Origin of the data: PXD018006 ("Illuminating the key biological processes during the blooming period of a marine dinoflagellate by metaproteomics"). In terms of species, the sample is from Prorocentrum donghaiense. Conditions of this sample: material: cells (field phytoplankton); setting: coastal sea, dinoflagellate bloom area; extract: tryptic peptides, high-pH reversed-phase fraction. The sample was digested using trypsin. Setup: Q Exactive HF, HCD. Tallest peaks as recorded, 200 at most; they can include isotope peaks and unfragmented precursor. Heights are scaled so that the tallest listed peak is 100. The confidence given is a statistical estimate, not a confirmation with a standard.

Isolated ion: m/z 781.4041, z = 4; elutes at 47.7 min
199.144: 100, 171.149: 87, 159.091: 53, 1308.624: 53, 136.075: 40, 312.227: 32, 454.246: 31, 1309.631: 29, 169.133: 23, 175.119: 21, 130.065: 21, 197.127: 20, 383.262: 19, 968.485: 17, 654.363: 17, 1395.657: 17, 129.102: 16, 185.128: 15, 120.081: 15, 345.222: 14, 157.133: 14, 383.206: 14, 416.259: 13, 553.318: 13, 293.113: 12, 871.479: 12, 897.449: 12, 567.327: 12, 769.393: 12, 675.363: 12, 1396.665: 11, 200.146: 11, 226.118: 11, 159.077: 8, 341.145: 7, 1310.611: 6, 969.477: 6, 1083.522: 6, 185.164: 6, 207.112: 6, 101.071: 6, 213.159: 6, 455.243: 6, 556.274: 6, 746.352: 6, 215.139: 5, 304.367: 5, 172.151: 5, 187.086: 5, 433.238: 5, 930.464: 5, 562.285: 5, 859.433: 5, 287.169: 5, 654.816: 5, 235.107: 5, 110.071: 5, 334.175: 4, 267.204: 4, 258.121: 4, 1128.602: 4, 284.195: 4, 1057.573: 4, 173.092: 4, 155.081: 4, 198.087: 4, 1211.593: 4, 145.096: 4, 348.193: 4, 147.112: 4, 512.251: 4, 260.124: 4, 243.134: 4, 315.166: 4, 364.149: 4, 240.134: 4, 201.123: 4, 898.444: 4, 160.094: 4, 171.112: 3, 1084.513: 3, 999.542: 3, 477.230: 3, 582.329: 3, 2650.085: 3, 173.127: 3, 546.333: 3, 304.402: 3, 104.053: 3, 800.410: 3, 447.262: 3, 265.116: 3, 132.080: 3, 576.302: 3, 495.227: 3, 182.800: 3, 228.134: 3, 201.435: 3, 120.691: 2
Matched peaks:
  101.071 imm Q
  110.071 imm H
  136.075 imm Y
  145.096 int(TA-CO)
  155.081 int(TA-H2O)
  157.133 int(IA-CO)
  159.077 int(GT)
  159.091 imm W
  160.094 imm W iso1
  169.133 int(PV-CO)
  171.112 int(IG)
  171.149 a(2)+
  172.151 a(2)+ iso1
  173.092 int(TA)
  173.127 int(VT-CO)
  175.119 y(1)+
  185.128 int(IA)
  185.164 int(VI-CO)
  197.127 int(PV)
  199.144 b(2)+
  200.146 b(2)+ iso1
  201.123 int(VT)
  207.112 int(AY-CO)
  213.159 int(VI)
  226.118 int(PQ)
  235.107 int(AY)
  258.121 int(WA)
  260.124 int(TAS)
  265.116 int(YE-CO)
  284.195 int(VIA)
  293.113 int(YE)
  312.227 b(3)+
  315.166 int(GTGV)
  341.145 int(PQD)
  345.222 y(3)+
  348.193 int(IAY)
  364.149 int(AYE)
  383.206 int(PVW)
  383.262 b(4)+
  416.259 y(4)+
  447.262 int(VIAY)
  454.246 int(PVWA)
  477.230 int(IAYE)
  512.251 int(EPVW)
  546.333 b(5)+
  553.318 y(5)+
  556.274 y(16)+++
  567.327 int(PVWAI)
  654.363 y(6)+
  654.816 y(12)++
  675.363 b(6)+
  769.393 y(7)+
  871.479 b(8)+
  897.449 y(8)+
  968.485 y(9)+
  1057.573 b(9)+
  1083.522 y(10)+
  1128.602 b(10)+
  1308.624 y(12)+
  1309.631 y(12)+ iso1
  1395.657 y(13)+
  1396.665 y(13)+ iso1
Sequence: VVIAYEPVWAIGTGVTASPQDAQDTHAGIR, 99%
Mass error: +1.3 ppm | Matched intensity: 82% | Neutral mass: 3121.587 Da | Order not shown by the fragments: P7-V8, I11-G14, V15-A17, P19-Q20, G28-I29